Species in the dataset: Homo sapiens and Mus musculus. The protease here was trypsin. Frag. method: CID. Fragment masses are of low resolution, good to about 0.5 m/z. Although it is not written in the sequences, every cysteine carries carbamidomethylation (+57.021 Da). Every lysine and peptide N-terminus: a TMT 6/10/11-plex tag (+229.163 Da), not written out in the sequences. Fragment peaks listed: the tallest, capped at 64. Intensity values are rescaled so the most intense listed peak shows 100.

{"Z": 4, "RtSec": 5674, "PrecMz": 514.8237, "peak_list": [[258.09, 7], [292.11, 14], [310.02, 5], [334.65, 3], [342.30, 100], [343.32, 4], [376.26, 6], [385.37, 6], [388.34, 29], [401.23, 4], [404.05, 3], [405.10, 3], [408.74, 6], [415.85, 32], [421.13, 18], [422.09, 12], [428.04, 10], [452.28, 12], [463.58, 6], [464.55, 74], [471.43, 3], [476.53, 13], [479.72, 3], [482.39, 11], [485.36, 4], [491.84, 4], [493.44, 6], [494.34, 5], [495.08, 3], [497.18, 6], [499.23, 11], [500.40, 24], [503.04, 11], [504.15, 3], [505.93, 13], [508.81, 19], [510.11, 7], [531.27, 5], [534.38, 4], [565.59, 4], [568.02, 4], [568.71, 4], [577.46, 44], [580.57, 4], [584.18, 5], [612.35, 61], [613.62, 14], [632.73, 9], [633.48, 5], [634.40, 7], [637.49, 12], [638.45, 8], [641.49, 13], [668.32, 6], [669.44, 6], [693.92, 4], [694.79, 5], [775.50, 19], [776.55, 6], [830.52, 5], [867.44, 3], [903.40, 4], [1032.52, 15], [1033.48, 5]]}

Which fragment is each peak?
y1 (376.26), y3 (830.52), y3²⁺ (415.85), y4²⁺ (464.55), y6²⁺ (577.46), y7²⁺ (641.49), y7³⁺ (428.04), y8³⁺ (482.39), b3 (499.23), b4 (612.35), b5 (775.50), b5²⁺ (388.34), b6 (903.40), b6²⁺ (452.28), b7 (1032.52), b9²⁺ (613.62), b5 iso1 (776.55), b7 iso1 (1033.48)

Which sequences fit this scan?
AVVIYQEPPPKK - almost certain, 99%

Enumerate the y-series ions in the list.
y1, y3, y4, y6, y7 and y8.